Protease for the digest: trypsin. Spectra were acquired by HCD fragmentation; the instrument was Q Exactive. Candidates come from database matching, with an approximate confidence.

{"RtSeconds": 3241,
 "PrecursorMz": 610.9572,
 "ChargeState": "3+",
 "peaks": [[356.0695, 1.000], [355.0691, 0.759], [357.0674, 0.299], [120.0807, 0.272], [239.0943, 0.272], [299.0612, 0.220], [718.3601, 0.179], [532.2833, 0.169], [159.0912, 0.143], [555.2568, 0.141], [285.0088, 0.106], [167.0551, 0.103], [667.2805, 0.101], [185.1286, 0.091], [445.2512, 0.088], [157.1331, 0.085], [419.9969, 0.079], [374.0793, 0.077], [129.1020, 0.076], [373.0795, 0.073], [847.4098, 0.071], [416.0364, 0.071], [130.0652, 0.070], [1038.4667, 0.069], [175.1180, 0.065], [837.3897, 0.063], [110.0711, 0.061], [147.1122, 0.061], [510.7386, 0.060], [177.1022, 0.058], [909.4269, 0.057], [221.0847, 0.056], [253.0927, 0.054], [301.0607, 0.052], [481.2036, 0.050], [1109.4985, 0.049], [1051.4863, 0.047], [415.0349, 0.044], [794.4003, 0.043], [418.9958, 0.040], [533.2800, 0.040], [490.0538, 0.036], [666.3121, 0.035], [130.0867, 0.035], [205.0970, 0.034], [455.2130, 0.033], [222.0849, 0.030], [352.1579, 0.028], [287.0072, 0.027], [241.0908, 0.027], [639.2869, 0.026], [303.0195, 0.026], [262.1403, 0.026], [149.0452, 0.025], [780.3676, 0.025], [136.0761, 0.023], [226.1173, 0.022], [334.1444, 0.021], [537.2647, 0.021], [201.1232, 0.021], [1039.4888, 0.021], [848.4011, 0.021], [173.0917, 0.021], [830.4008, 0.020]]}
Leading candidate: HDVEWLGFEWSGNVR, probability 99%
Molecular formula: C84H115N23O24; Calculated mass: 1829.8485 Da; Error: +0.7 ppm; Matched intensity: 24%; Bond coverage: 11 of 14; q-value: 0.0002; Observed mass: 1829.850 Da; Residues the ladder does not order: H1-D2, G12-V14
Matched peaks:
110.0711: imm(H)
120.0807: imm(F)
159.0912: imm(W)
175.1180: y1
253.0927: b2
334.1444: b5 2+
352.1579: b3
445.2512: y4
481.2036: b4
532.2833: y5
639.2869: a5
667.2805: b5
718.3601: y6
780.3676: b6
837.3897: b7
847.4098: y7
1051.4863: y9